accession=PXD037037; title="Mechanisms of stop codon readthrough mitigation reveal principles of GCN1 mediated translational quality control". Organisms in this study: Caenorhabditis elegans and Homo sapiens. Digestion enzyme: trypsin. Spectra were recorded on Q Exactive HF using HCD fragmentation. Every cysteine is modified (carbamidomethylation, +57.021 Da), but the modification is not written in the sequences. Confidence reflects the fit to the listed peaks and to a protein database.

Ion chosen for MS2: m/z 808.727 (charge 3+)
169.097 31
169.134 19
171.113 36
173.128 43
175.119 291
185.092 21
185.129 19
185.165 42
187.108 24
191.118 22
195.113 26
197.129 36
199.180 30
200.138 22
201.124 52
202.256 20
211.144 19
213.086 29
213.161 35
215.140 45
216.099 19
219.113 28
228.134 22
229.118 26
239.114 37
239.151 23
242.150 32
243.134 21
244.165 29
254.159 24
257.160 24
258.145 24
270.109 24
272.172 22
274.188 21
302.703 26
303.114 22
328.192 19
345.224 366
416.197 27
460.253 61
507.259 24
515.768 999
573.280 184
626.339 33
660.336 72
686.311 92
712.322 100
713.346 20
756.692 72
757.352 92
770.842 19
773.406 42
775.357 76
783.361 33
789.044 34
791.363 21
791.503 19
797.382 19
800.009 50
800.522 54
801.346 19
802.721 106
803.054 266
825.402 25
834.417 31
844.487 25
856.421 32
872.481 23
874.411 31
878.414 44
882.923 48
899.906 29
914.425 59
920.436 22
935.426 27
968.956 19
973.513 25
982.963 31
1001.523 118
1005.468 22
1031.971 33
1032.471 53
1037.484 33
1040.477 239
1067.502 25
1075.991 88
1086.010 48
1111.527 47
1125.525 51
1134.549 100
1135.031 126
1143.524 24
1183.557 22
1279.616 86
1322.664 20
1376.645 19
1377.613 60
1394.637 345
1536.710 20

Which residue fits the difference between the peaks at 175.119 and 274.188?
Delta = 99.069; match: valine (V) (residue mass 99.068).

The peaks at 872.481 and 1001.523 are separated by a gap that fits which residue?
The gap amounts to 129.042; the matching residue is glutamate (E) at residue mass 129.043.

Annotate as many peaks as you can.
175.119: y1 +R | 274.188: y2 +V | 345.224: y3 +A | 460.253: y4 +D | 660.336: y6 +AE | 775.357: y7 +D | 515.768: y9++ +VR | 573.280: y10++ +D | 712.322: y12++ +YD | 899.906: y15++ +FVE | 935.426: y16++ +A | 1037.484: y18++ +GF | 1086.010: y19++ +P | 1134.549: y20++ +P | 756.692: y20+++ | 254.159: b2 +RP | 626.339: b6 | 773.406: b7 +F | 872.481: b8 +V | 1001.523: b9 +E | 1279.616: b11 +YD | 1394.637: b12 +D | 825.402: b14++ +VR | 882.923: b15++ +D | 982.963: b17++ +AE | 1040.477: b18++ +D | 1075.991: b19++ +A | 1125.525: b20++ +V | 257.160: y2-NH3 | 328.192: y3-NH3 | 757.352: y7-H2O | 914.425: y8-NH3 | 507.259: y9-NH3++ | 1376.645: b12-H2O | 1377.613: b12-NH3 | 874.411: b15-NH3++ | 1031.971: b18-NH3++ | 844.487: a8 | 802.721: prec-H2O+++ | 803.054: prec-NH3+++ | 171.113: AV internal | 191.118: FA-CO internal | 195.113: PP internal | 201.124: VE-CO internal | 219.113: FA internal | 229.118: VE internal | 1032.471: b18-NH3++ isotope

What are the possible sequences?
RPPGFAFVEYDDVRDAEDAVR
How sure: 0.99